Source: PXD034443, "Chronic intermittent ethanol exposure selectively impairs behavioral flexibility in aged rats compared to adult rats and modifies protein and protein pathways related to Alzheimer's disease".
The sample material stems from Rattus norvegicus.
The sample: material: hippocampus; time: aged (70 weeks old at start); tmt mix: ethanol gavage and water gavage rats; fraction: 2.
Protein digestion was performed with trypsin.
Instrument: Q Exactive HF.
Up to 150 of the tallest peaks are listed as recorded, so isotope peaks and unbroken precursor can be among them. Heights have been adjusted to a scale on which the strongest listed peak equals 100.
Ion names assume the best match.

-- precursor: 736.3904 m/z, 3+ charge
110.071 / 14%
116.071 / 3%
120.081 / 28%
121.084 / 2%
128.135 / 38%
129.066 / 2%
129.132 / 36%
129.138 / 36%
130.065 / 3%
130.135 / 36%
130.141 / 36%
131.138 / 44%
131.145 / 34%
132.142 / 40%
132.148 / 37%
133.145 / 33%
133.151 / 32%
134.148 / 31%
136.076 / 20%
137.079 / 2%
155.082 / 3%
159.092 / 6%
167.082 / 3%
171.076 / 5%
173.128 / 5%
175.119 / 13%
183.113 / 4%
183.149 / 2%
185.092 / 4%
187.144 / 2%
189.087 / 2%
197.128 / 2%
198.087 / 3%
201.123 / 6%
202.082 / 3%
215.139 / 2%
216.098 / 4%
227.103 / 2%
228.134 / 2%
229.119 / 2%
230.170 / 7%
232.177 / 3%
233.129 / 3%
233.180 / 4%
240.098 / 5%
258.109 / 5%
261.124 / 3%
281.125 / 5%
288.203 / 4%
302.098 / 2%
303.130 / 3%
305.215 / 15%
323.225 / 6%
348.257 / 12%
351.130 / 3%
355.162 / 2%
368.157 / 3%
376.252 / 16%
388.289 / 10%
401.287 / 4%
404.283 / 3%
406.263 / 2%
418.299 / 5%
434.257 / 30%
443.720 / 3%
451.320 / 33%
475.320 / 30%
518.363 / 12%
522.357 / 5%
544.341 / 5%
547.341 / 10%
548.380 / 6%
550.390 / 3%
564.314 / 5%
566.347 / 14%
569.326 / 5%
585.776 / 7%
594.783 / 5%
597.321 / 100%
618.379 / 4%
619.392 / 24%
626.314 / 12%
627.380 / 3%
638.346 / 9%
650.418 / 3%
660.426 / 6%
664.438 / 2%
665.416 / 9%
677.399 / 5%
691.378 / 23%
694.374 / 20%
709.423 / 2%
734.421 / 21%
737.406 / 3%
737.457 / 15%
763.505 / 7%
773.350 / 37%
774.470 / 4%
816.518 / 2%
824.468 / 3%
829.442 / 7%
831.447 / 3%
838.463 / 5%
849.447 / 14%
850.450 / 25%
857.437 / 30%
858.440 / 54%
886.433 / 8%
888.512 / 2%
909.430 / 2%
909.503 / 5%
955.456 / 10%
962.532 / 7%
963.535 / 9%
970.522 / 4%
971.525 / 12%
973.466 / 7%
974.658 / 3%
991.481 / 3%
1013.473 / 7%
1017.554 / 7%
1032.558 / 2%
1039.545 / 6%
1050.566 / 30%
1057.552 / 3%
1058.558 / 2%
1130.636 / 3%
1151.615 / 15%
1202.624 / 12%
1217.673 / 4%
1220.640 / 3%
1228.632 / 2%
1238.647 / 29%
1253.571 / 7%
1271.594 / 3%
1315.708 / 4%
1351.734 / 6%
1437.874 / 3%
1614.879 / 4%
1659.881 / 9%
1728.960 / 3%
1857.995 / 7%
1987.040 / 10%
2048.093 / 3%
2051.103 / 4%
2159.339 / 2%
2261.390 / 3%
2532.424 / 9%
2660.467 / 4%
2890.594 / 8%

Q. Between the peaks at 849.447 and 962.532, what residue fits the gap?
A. Observed difference: 113.085. Matching residue: leucine or isoleucine (L/I). Residue mass: 113.084.

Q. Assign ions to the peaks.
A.
m/z 120.081: imm. F
m/z 121.084: imm. F M+1
m/z 128.135: tag reporter
m/z 129.132: tag reporter
m/z 129.138: tag reporter
m/z 130.135: tag reporter
m/z 130.141: tag reporter
m/z 131.138: tag reporter
m/z 131.145: tag reporter
m/z 132.142: tag reporter
m/z 132.148: tag reporter
m/z 133.145: tag reporter
m/z 133.151: tag reporter
m/z 134.148: tag reporter
m/z 136.076: imm. Y
m/z 137.079: imm. Y M+1
m/z 175.119: y1
m/z 288.203: y2
m/z 302.098: int DDA
m/z 305.215: whole tag
m/z 401.287: y3
m/z 406.263: a1
m/z 434.257: b1
m/z 569.326: a2
m/z 597.321: b2
m/z 619.392: y5
m/z 694.374: b3
m/z 734.421: y6
m/z 829.442: a4
m/z 849.447: y7
m/z 857.437: b4
m/z 962.532: y8
m/z 970.522: b5
m/z 1039.545: b6-H2O
m/z 1057.552: b6
m/z 1058.558: b6 M+1

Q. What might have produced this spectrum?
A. {"(tmtpro)-EYPYLSTSLDDAFLLR": 0.99}

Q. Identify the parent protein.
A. Similar to 3110080A02Rik protein (Predicted) (Ttpal, A6JX39), residues 69 to 84.

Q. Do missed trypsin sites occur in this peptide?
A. No missed cleavages.